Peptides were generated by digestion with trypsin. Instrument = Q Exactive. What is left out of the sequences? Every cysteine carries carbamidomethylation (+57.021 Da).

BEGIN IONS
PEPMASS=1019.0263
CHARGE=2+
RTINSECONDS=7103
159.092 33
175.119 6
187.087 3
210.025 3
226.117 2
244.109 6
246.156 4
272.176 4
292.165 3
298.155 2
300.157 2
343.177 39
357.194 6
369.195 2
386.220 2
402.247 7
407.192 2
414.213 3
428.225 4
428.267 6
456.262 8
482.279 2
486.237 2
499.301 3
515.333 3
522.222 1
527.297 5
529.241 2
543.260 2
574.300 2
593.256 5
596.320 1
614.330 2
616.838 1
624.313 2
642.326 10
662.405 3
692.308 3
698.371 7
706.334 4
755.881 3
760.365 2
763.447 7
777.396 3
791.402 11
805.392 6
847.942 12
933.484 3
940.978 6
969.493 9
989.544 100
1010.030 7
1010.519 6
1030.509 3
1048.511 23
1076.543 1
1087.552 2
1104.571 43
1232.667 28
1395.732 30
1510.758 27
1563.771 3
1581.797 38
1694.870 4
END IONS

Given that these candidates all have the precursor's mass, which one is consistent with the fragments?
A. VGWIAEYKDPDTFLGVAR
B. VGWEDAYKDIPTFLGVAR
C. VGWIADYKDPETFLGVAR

C, namely VGWIADYKDPETFLGVAR. The counts of b and y ions that match are 17 for A, 11 for B and 27 for C.

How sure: 0.99
Ions assigned: {"imm W": 159.092, "y(1)": 175.119, "internal-GW": 244.109, "y(2)": 246.156, "internal-YK": 292.165, "internal-IAD": 300.157, "b(3)": 343.177, "internal-GWI": 357.194, "y(4)": 402.247, "internal-DYK": 407.192, "a(4)": 428.267, "b(4)": 456.262, "internal-WIAD": 486.237, "a(5)": 499.301, "y(5)": 515.333, "internal-DYKD": 522.222, "b(5)": 527.297, "a(6)": 614.330, "y(11)^2": 616.838, "b(6)-H2O": 624.313, "b(6)": 642.326, "y(6)": 662.405, "y(12)^2": 698.371, "y(13)^2": 755.881, "y(7)": 763.447, "a(7)": 777.396, "y(14)^2": 791.402, "b(7)": 805.392, "y(15)^2": 847.942, "b(8)": 933.484, "y(16)^2": 940.978, "y(17)^2": 969.493, "y(9)": 989.544, "precursor-H2O^2": 1010.030, "precursor-NH3^2": 1010.519, "b(9)-H2O": 1030.509, "b(9)": 1048.511, "y(10)-NH3": 1087.552, "y(10)": 1104.571, "y(11)": 1232.667, "y(12)": 1395.732, "y(13)": 1510.758, "y(14)-H2O": 1563.771, "y(14)": 1581.797, "y(15)": 1694.870}